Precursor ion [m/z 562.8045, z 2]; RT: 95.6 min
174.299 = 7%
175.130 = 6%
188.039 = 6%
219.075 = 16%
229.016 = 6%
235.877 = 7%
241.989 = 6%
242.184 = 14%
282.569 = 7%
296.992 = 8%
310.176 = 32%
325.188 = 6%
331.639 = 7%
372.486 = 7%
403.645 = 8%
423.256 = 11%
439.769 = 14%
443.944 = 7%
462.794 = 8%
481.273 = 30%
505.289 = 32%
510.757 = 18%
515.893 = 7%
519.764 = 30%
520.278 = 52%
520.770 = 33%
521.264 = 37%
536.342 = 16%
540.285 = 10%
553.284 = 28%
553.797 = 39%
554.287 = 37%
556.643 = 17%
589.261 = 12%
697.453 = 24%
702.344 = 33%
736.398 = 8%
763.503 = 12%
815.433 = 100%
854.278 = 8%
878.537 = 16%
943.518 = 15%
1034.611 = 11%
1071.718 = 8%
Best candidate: DMDKVLLKY (confidence 0.99)
Modifications: none; Molecular formula: C51H85N11O15S; Calculated mass: 1123.5947 Da; Share of listed intensity explained: 49%; Neutral mass: 1123.594 Da
Peaks accounted for: 815.433 = b7 | 553.797 = prec-H2O^2 | 554.287 = prec-NH3^2 | 702.344 = b6 | 310.176 = y2 | 505.289 = y8^2 | 878.537 = y7 | 536.342 = y4 | 219.075 = a2 | 943.518 = b8 | 439.769 = y7^2 | 242.184 = LK internal | 763.503 = y6 | 589.261 = b5 | 423.256 = y3

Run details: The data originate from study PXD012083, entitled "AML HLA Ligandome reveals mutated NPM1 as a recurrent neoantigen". Sampled organism(s): Homo sapiens. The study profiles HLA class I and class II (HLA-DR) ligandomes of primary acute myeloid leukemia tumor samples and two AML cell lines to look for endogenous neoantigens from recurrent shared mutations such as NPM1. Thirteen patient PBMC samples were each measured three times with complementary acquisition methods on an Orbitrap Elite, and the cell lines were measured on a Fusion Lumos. Recorded for this sample: material: peripheral blood mononuclear cells; clinical group: acute myeloid leukemia; extract: HLA-bound peptides (immunoprecipitation). No digest: the peptides were measured without adding a protease. Ion dissociation was performed by CID.